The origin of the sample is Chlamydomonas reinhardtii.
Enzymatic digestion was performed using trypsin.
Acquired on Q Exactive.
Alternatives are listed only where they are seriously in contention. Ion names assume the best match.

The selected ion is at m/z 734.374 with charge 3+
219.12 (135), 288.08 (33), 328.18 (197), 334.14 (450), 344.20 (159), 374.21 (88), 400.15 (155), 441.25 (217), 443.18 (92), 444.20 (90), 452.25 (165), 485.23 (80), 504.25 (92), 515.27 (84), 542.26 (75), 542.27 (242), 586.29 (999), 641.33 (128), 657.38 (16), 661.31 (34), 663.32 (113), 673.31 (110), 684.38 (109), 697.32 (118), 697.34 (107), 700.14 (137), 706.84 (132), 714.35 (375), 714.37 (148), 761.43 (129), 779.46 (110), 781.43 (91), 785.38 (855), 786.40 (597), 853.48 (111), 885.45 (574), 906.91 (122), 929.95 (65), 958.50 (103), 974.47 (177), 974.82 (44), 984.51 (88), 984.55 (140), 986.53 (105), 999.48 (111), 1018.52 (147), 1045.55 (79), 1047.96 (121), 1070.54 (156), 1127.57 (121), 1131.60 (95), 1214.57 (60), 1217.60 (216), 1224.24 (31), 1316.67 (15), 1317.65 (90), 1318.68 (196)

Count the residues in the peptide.
Number of residues: 20.

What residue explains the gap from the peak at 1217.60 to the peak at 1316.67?
The separation is 99.07, consistent with valine (V) at residue mass 99.07.

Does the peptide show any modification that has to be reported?
Modifications to report: none.

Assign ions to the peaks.
374.21: y3 +QAR; 586.29: y5 +PD; 714.35: y6 +Q; 785.38: y7 +A; 999.48: y9 +DV; 1070.54: y10 +A; 1217.60: y11 +F; 1316.67: y12 +V; 344.20: b3 +MLV; 441.25: b4 +P; 786.40: b7 +MVD; 885.45: b8 +V; 984.51: b9 +V; 1131.60: b10 +F; 1317.65: b12 +AD; 697.32: y6-NH3; 334.14: FAD internal; 542.26: PMVDV internal; 641.33: PMVDVV internal

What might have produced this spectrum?
MLVPMVDVVFADVAQPDQAR
Assignment confidence: very high

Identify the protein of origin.
rRNA 2'-O-methyltransferase fibrillarin (CHLRE_02g077300v5, A8IA86), residues 219 to 238.

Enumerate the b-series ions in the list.
b3, b4, b7, b8, b9, b10 and b12.

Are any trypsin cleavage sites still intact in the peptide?
No site was missed.

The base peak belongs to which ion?
m/z 586.29 is assigned as y5, that is, the last 5 residues (PDQAR), charge 1+.